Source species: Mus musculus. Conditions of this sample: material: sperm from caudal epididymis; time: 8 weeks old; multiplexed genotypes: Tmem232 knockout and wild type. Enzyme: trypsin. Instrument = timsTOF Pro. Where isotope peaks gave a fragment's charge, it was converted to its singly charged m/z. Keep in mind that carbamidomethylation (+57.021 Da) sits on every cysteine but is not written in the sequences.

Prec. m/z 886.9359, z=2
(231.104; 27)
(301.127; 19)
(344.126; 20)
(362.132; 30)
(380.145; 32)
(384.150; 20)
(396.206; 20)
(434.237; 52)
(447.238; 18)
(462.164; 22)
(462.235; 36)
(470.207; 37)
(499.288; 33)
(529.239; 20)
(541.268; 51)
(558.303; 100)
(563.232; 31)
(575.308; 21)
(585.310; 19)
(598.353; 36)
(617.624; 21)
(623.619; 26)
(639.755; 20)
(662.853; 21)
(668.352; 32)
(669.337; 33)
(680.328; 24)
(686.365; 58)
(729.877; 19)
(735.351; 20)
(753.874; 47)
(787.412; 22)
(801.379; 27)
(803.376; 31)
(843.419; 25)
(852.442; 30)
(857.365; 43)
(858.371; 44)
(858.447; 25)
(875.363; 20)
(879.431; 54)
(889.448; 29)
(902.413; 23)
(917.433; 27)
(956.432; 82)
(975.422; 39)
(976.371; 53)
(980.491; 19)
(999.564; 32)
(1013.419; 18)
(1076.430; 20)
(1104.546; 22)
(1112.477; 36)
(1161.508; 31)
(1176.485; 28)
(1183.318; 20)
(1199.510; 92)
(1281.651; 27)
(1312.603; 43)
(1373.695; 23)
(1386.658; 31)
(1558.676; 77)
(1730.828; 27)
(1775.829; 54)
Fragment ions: 558.303 [y4+] | 686.365 [y5+] | 999.564 [y8+] | 680.328 [y11++] | 301.127 [b2+] | 529.239 [b4+] | 875.363 [b7+] | 541.268 [y4-NH3+] | 669.337 [y5-NH3+] | 396.206 [b3-H2O+] | 857.365 [b7-H2O+] | 956.432 [b8-H2O+] | 462.164 [DMNT internal] | 858.371 [b7-H2O+ isotope]
Peptide call: HYLDMNTVLQPWQK, 0.99
Modified residues: none
Bond coverage: 7 of 13
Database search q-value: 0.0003
From protein: E3 ubiquitin-protein ligase RNF213 (Rnf213, E9Q555)
Taxon: Mus musculus